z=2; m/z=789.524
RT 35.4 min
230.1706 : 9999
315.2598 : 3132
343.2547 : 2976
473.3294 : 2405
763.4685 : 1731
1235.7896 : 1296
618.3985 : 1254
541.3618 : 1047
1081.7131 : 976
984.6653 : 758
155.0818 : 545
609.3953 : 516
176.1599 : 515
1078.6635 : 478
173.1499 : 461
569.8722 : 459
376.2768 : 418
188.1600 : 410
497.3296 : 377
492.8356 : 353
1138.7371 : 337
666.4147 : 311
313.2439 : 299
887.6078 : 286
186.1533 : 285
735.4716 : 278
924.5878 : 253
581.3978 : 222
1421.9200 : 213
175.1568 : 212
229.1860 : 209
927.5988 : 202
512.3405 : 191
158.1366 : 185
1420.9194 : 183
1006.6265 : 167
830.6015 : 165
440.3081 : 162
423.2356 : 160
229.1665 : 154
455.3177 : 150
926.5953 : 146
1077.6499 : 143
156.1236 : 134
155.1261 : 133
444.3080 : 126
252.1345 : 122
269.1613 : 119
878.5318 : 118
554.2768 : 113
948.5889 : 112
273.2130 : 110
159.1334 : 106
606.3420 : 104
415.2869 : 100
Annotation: 376.28 is y(1)+, 473.33 is y(2)+, 887.61 is y(4)+, 444.31 is y(4)++, 984.67 is y(5)+, 492.84 is y(5)++, 1081.71 is y(6)+, 541.36 is y(6)++, 1138.74 is y(7)+, 569.87 is y(7)++, 1235.79 is y(8)+, 618.40 is y(8)++, 343.25 is b(1)+, 440.31 is b(2)+, 497.33 is b(3)+, 455.32 is y(2)-H2O+, 315.26 is a(1)+, 155.08 is int PG, 252.13 is int PGP, 415.29 is int GK[TMT6plex], 512.34 is int PGK[TMT6plex], 609.40 is int PPGK[TMT6plex], 763.47 is int PGPPGK[TMT6plex], 230.17 is intact tag
Best hit: [TMT6plex]-LPGPPGK[TMT6plex]PK[TMT6plex]
Chance of being right: 99%
Modifications: a TMT 6/10/11-plex tag on the N-terminus, a TMT 6/10/11-plex tag on K7 and a TMT 6/10/11-plex tag on K9
Molecular formula: C66[13C]12H131N14[15N]3O16
Theoretical neutral mass: 1577.0273 Da
Share of listed intensity explained: 82%
Taxon: Mus musculus
Residues the ladder does not order: G6-K7

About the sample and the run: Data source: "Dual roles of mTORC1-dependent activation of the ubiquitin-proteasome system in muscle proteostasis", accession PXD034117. The biological source of the sample is Mus musculus. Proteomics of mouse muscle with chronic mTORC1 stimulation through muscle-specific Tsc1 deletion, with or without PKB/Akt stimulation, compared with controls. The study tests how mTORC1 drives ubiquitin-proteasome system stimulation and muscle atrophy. Conditions of this sample: material: skeletal muscle. Protease: trypsin. The instrument was Q Exactive HF.